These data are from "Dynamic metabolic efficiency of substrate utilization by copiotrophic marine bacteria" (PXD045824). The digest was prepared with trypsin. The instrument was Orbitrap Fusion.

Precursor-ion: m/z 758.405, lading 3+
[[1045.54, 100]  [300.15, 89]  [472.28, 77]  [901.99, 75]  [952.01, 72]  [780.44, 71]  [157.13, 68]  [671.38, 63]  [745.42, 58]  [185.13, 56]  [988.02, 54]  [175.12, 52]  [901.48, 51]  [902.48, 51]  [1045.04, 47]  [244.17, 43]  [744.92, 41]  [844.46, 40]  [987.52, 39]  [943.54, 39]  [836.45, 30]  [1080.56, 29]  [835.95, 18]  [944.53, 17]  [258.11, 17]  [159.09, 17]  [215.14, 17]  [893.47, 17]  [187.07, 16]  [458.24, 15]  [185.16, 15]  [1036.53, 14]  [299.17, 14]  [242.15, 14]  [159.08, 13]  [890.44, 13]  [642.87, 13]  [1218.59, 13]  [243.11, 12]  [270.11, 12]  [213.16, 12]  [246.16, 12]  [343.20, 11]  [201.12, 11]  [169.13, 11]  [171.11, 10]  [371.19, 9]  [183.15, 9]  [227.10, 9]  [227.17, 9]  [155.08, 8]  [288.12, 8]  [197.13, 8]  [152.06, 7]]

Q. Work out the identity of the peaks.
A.
157.13,a2
159.08,internal-AD-CO
171.11,internal-GL
175.12,y1
185.13,b2
187.07,internal-AD
201.12,internal-SL
227.17,internal-LL
243.11,internal-NQ
258.11,internal-ADA
270.11,internal-DAT-H2O
288.12,internal-DAT
299.17,internal-AVQ
300.15,b3
343.20,a4
371.19,b4
472.28,y8^2
642.87,y11^2
671.38,y12^2
744.92,y13^2
745.42,y13^2 13C
780.44,y14^2
835.95,y15-NH3^2
836.45,y15-NH3^2 13C
844.46,y15^2
901.48,y16^2
943.54,y8
952.01,y17^2
987.52,y18^2
988.02,y18^2 13C
1036.53,y19-NH3^2
1045.04,y19^2
1045.54,y19^2 13C
1080.56,y20^2

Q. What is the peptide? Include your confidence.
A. LADATNQAFGLLDNAVQSLRR (firm)

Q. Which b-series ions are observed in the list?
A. b2, b3 and b4.

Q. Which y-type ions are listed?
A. y1, y8, y11, y12, y13, y14, y15, y16, y17, y18, y19 and y20.

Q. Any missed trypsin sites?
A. n = 1; after R20.

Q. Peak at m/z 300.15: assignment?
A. Peak at m/z 300.15, assigned b3: the first 3 residues (LAD), charge 1+.